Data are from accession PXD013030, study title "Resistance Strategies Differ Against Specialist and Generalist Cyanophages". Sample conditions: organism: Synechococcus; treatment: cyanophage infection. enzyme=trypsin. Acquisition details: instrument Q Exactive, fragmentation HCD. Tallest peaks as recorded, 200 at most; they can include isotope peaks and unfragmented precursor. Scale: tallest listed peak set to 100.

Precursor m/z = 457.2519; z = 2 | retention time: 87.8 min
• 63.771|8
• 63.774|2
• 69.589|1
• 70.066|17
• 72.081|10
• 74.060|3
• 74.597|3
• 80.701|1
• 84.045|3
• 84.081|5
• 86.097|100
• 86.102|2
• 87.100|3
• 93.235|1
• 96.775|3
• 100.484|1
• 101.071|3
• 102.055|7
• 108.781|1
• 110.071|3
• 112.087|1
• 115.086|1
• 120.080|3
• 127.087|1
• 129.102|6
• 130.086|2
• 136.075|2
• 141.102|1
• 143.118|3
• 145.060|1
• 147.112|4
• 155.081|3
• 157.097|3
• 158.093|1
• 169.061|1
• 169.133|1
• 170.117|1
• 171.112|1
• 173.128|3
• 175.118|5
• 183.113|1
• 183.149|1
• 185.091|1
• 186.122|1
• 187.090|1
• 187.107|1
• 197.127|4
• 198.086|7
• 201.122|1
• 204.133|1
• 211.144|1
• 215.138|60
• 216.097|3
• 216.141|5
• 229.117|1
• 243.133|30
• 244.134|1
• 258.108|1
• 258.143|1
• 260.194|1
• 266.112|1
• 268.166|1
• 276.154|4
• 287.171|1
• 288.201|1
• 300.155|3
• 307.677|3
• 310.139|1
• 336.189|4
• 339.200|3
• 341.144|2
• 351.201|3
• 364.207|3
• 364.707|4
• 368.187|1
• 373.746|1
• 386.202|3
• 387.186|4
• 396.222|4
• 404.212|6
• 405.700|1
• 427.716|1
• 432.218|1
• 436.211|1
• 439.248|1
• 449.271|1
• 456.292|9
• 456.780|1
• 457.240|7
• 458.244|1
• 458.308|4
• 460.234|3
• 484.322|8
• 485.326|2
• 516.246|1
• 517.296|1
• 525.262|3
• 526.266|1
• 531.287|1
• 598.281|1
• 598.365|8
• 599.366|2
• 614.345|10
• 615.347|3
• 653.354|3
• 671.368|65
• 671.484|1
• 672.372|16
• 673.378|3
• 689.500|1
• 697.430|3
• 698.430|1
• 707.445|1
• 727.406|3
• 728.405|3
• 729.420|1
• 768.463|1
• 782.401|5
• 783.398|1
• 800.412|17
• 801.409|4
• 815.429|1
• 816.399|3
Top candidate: LEGPLQEK (firm)
Formula: C40H68N10O14 | Mass error: -2.6 ppm | Bonds covered: 7 of 7 | Observed mass: 912.489 Da
Fragment assignments:
70.066  Imm-P
84.045  Imm-E-H2O
84.081  Imm-K-NH3
86.097  Imm-L/I
87.100  Imm-L/I 13C
101.071  Imm-Q
102.055  Imm-E
127.087  internal GP-CO
129.102  y1-H2O
130.086  y1-NH3
147.112  y1
155.081  internal GP
183.149  internal PL-CO
211.144  internal PL
215.138  a2
216.141  a2 13C
243.133  b2
244.134  b2 13C
258.108  internal QE
258.143  y2-H2O
268.166  internal GPL
276.154  y2
300.155  b3
307.677  y5 2+
336.189  y6 2+
339.200  internal PLQ
386.202  y3-H2O
387.186  y3-NH3
396.222  internal GPLQ
404.212  y3
517.296  y4
614.345  y5
615.347  y5 13C
653.354  y6-H2O
671.368  y6
672.372  y6 13C
673.378  y6 13C2
782.401  y7-H2O
783.398  y7-H2O 13C
800.412  y7
801.409  y7 13C